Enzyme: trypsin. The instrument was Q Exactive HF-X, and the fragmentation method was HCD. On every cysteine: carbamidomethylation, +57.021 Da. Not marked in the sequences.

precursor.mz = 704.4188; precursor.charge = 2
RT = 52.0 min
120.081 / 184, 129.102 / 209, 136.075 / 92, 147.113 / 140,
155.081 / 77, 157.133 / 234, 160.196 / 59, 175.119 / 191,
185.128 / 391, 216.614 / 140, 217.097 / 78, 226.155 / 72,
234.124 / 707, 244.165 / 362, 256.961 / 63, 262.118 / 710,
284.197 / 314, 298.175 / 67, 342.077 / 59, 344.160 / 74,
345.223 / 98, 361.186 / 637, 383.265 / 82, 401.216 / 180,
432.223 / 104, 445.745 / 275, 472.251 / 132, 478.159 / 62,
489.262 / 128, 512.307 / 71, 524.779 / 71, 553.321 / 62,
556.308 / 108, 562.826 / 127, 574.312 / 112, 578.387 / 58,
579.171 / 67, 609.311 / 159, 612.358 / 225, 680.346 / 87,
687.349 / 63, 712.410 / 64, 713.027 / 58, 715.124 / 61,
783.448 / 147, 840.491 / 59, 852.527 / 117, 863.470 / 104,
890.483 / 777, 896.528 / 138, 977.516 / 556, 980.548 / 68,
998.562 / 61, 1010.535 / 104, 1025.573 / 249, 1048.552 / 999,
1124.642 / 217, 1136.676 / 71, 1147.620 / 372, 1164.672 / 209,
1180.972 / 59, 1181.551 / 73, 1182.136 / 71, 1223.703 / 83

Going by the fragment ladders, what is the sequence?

At charge 2+, a precursor m/z of 704.4188 gives a neutral mass of 1406.823 Da.

Series: y; read from: C-terminus; start: water plus a proton (19.018):
y1 147.113: +128.095 = K
y2 244.165: +97.052 = P
y ion 556.308: +312.143 = unidentified residues
y ion 712.410: +156.102 = R
y ion 783.448: +71.038 = A
y ion 896.528: +113.080 = L/I
y ion 1025.573: +129.045 = E
y ion 1124.642: +99.069 = V
y ion 1223.703: +99.061 = V
From the final y ion to the full peptide (MH+): 184.13 = perhaps A + L/I (order unknown)

Reading the b ions from the N-terminus, with a proton (1.007) as the start:
b2 185.128: +184.121 = perhaps A + L/I (order unknown)
b3 284.197: +99.069 = V
b4 383.265: +99.068 = V
b5 512.307: +129.042 = E
b ion 852.527: +340.220 = unidentified residues
b ion 1164.672: +312.145 = unidentified residues
Step from the final b ion to the whole peptide (MH+ - H2O): 225.15 = perhaps K + P (order unknown)

These steps get as far as <gap 184.121>VVELAR<gap 312.145>PK, leaving the gaps open. Any L could be I.

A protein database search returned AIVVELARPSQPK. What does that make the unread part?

AI accounts for the 184.121 gap (calc. 184.121).
PSQ accounts for the 312.145 gap (calc. 312.143).
Calculated mass 1406.825 Da; observed 1406.823 Da.

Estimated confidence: near certain
Assigned peaks:
- 129.102: y1-H2O
- 147.113: y1
- 157.133: a2
- 185.128: b2
- 226.155: y2-H2O
- 244.165: y2
- 284.197: b3
- 383.265: b4
- 512.307: b5
- 556.308: y5
- 562.826: y10^2+
- 612.358: y11^2+
- 712.410: y6
- 783.448: y7
- 852.527: b8
- 896.528: y8
- 1025.573: y9
- 1124.642: y10
- 1136.676: a11
- 1164.672: b11
- 1223.703: y11